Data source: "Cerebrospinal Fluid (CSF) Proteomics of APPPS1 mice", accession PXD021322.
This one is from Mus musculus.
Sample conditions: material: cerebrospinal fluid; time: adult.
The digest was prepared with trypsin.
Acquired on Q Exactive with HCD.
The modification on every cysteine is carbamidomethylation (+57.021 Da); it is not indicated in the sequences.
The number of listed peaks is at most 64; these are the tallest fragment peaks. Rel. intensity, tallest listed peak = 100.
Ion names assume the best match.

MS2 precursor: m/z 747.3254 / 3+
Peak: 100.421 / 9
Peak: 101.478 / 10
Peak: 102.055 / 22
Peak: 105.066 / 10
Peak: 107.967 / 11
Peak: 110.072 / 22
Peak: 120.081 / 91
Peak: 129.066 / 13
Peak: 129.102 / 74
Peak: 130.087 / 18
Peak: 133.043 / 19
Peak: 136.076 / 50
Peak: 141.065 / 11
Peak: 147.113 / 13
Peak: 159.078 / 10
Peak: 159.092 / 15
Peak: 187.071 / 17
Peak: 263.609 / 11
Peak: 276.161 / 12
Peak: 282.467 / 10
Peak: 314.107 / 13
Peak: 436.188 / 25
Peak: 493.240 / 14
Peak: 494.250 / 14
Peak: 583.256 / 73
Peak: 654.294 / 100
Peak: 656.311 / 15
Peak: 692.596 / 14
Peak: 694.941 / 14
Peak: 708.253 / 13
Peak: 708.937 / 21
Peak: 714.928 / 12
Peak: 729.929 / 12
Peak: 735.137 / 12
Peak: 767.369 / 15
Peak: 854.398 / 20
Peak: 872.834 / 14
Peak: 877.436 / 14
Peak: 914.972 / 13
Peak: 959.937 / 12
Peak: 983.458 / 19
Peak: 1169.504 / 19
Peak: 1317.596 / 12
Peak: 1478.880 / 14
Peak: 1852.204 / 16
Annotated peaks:
y1 +K: 147.113
y2 +E: 276.161
y3 +C: 436.188
y4 +F: 583.256
y5 +A: 654.294
y6 +L: 767.369
y7 +S: 854.398
y8 +E: 983.458
y10 +GE: 1169.504
b4: 493.240
y1-H2O: 129.102
y1-NH3: 130.087
internal GE-CO: 159.078
internal GE: 187.071
immonium E: 102.055
immonium F: 120.081
immonium C(cam): 133.043
immonium Y: 136.076
Peptide: KYSNPSSCFGEESLAFCEK
Probability: 99%
Could also be: none
Modifications: only the fixed ones | Molecular formula: C96H142N24O34S2 | Calculated mass: 2238.9562 Da | Error: -0.8 ppm | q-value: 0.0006 | Protein match: Alpha-2-macroglobulin-P (A2m, Q6GQT1) | Taxon: Mus musculus | Observed mass: 2238.954 Da